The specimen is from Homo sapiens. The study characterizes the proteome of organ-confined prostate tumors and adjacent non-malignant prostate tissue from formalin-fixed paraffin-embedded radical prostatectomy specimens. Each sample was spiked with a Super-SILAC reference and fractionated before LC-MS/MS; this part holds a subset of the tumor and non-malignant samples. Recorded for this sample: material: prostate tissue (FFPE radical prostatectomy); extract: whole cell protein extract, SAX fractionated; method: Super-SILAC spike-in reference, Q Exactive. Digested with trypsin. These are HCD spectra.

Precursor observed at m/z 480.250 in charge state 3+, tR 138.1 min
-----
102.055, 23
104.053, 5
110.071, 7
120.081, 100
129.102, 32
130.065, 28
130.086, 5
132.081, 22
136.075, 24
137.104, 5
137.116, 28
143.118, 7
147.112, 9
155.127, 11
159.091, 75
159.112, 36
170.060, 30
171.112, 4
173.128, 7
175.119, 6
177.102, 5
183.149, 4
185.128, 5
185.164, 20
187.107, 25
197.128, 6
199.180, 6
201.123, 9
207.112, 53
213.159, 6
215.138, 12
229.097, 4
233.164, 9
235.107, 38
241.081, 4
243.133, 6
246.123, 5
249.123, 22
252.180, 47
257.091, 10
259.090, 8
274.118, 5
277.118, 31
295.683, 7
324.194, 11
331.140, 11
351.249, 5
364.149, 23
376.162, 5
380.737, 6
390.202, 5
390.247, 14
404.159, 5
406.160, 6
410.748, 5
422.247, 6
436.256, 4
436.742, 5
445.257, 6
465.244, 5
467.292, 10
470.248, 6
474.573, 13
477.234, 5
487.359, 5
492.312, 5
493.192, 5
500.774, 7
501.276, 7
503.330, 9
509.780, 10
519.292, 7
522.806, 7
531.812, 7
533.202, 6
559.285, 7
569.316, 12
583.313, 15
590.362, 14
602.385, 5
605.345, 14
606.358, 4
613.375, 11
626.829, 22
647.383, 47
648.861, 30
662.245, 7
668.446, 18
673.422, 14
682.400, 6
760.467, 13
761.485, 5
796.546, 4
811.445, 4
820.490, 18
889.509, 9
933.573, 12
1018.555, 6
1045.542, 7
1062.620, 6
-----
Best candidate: WSFEELGSLSRK
Posterior probability: 0.99
Matched intensity: 38%
Protein: Acyl-coenzyme A synthetase ACSM3, mitochondrial (ACSM3, Q53FZ2)
Neutral mass: 1437.728 Da
Order taken from the database: S10-R11
Identified fragments: 102.055 -> E immonium, 120.081 -> F immonium, 129.102 -> y1-H2O, 130.086 -> y1-NH3, 147.112 -> y1, 159.091 -> W immonium, 246.123 -> a2, 274.118 -> b2, 295.683 -> y5++, 324.194 -> y6++, 364.149 -> internal-SFE, 380.737 -> y7++, 390.247 -> y3, 406.160 -> internal-FEE, 436.256 -> y8-H2O++, 436.742 -> y8-NH3++, 445.257 -> y8++, 474.573 -> p-NH3+++, 493.192 -> internal-SFEE, 500.774 -> y9-H2O++, 501.276 -> y9-H2O++ iso1, 503.330 -> y4, 509.780 -> y9++, 583.313 -> y10++, 590.362 -> y5, 626.829 -> y11++, 647.383 -> y6, 760.467 -> y7, 889.509 -> y8, 1018.555 -> y9